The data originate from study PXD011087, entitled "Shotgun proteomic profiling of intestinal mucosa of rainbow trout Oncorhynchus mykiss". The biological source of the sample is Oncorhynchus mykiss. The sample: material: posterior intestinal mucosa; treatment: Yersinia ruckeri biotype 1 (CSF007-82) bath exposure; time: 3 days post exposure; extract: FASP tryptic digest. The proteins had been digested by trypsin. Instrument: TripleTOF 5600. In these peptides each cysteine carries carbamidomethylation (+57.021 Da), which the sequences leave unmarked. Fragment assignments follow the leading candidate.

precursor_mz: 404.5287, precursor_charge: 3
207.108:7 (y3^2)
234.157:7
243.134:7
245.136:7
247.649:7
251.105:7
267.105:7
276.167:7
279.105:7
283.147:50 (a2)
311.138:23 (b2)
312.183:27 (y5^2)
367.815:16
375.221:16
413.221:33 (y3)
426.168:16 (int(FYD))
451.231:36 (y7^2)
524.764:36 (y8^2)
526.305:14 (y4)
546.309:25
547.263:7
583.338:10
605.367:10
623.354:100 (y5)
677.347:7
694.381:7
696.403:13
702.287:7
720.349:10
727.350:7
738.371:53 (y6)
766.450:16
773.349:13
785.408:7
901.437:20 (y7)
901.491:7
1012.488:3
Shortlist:
1) YFYDPIHEK [99%]
Elemental formula: C59H78N12O16; Theoretical neutral mass: 1210.5659 Da; Intensity explained: 64%; Bonds covered: 6 of 8; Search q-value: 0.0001; Residues the ladder does not order: H7-K9